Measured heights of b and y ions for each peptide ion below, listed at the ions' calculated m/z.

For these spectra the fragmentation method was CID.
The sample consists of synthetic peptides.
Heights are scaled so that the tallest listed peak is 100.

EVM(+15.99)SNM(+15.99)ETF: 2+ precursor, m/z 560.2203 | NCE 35
166.086	34	y1
229.118	3	b2
267.134	21	y2
376.154	13	b3
396.177	11	y3
463.186	24	b4
543.212	39	y4
577.229	5	b5
657.255	8	y5
724.264	18	b6
744.287	16	y6
853.307	29	b7
891.322	3	y7
954.354	100	b8

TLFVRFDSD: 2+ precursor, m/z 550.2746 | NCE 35
215.139	19	b2
221.077	4	y2
362.207	8	b3
443.209	13	y7++
461.276	5	b4
483.172	4	y4
483.756	11	b8++
499.751	1	y8++
617.377	6	b5
639.273	11	y5
738.342	22	y6
764.445	3	b6
879.472	11	b7
885.410	100	y7
966.504	3	b8

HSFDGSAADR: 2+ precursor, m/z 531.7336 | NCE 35
175.119	10	y1
225.098	37	b2
361.183	2	y3
372.167	6	b3
432.220	3	y4
487.194	27	b4
519.252	2	y5
544.215	1	b5
576.274	44	y6
631.247	2	b6
691.301	29	y7
702.284	2	b7
773.321	2	b8
838.369	100	y8
888.348	19	b9
925.401	63	y9

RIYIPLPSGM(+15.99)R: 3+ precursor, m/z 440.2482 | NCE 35
273.674	11	b4++
282.134	93	y5++
322.154	100	y2
379.176	61	y3
387.202	7	y7++
427.268	3	b7++
433.256	1	b3
466.208	4	y4
470.784	2	b8++
546.340	24	b4
563.261	67	y5
756.477	38	b6

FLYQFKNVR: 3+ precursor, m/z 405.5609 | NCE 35
261.160	6	b2
388.230	3	y3
396.230	3	y6++
477.761	100	y7++
534.303	10	y8++
663.394	1	y5